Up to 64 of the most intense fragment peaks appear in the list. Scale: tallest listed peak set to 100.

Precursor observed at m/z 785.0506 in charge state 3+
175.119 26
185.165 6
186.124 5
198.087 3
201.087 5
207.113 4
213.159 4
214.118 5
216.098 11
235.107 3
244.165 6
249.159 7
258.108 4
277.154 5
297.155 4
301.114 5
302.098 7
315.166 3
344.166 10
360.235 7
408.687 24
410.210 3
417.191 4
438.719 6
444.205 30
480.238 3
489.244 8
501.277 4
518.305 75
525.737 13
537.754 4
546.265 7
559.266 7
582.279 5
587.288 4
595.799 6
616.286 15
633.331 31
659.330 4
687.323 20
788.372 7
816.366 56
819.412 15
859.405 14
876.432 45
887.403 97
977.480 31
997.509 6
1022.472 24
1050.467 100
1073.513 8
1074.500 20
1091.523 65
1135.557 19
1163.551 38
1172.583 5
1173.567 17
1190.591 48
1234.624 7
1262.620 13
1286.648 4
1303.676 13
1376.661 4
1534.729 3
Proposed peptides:
1. RMEAAGAEAYIVNTGWN(deam)GTGKR, 99%
Mods: deamidation on N17
Chemical formula: C100H157N31O33S
Monoisotopic mass: 2352.1281 Da
Matched intensity: 98%
Cleavages seen: 16 of 21
Protein match: Phosphoenolpyruvate carboxykinase (ATP) (pckA, B6EGP7)
Residues: 428-449
Species: Aliivibrio salmonicida
Stretches of unproven order: R1-E3, G18-T19, G20-K21
Identified fragments: y1 175.119, y3 360.235, y5 518.305, y6 633.331, y7 819.412, y7²⁺ 410.210, y8 876.432, y8²⁺ 438.719, y9 977.480, y9²⁺ 489.244, y10 1091.523, y10²⁺ 546.265, y11 1190.591, y11²⁺ 595.799, y12 1303.676, b3 417.191, b5 559.266, b6 616.286, b7 687.323, b7²⁺ 344.166, b8 816.366, b8²⁺ 408.687, b9 887.403, b9²⁺ 444.205, b10 1050.467, b10²⁺ 525.737, b11 1163.551, b11²⁺ 582.279, b12 1262.620, b13 1376.661, b15 1534.729, y5-NH3 501.277, y8-NH3 859.405, y9-H2O²⁺ 480.238, y10-H2O 1073.513, y10-NH3 1074.500, y10-NH3²⁺ 537.754, y11-H2O 1172.583, y11-NH3 1173.567, y11-NH3²⁺ 587.288, y12-NH3 1286.648, a7 659.330, a8 788.372, a10 1022.472, a11 1135.557, a12 1234.624, IV-CO internal 185.165, GK internal 186.124, NT-H2O internal 198.087, EA internal 201.087, AY-CO internal 207.113, IV internal 213.159, VN internal 214.118, NT internal 216.098, AY internal 235.107, YI-CO internal 249.159, GAE internal 258.108, YI internal 277.154, VNT-H2O internal 297.155, VNT internal 315.166

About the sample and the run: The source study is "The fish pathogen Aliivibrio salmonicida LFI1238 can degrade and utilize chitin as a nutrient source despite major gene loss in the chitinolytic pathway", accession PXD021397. The biological source of the sample is Aliivibrio salmonicida LFI1238. Sample details: strain: LFI1238; medium: minimal medium with 1% beta-chitin as sole carbon source; time: mid-exponential phase. Proteolytic enzyme: trypsin. Mass spectrometer: Q Exactive. Fragmentation method: HCD.